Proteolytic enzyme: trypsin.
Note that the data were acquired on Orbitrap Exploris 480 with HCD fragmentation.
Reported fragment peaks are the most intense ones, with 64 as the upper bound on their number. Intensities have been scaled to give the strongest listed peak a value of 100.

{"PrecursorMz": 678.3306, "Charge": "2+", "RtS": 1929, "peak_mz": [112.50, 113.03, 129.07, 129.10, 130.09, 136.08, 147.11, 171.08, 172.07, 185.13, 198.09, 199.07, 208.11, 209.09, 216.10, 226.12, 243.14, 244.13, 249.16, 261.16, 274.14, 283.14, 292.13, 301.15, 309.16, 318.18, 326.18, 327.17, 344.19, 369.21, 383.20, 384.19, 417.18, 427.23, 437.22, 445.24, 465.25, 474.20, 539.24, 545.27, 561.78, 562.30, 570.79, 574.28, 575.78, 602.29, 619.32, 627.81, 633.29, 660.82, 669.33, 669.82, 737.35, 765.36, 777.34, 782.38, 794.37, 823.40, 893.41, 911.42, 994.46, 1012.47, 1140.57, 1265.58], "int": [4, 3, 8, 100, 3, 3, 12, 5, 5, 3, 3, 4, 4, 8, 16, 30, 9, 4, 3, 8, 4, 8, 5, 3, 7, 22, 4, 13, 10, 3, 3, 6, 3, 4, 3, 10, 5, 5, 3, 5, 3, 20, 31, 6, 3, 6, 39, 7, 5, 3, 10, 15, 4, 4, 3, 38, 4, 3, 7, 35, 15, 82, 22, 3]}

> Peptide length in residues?
12 residues.

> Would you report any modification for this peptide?
No, none.

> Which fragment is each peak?
y1	147.11
y2	261.16
y3	318.18
y4	465.25
y5	562.30
y6	619.32
y7	782.38
y8	911.42
y9	1012.47
y10	1140.57
y10²⁺	570.79
y11²⁺	627.81
b2	216.10
b3	344.19
b4	445.24
b5	574.28
b6	737.35
b7	794.37
y1-H2O	129.10
y1-NH3	130.09
y2-H2O	243.14
y2-NH3	244.13
y3-NH3	301.15
y5-NH3	545.27
y6-NH3	602.29
y7-NH3	765.36
y8-H2O	893.41
y9-H2O	994.46
y10-H2O²⁺	561.78
b2-H2O	198.09
b2-NH3	199.07
b3-H2O	326.18
b3-NH3	327.17
b4-H2O	427.23
b7-NH3	777.34
prec-H2O²⁺	669.33
prec-NH3²⁺	669.82
GN internal	172.07
immonium Y	136.08

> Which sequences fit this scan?
TNKTEYGPFGNK, very high, 99%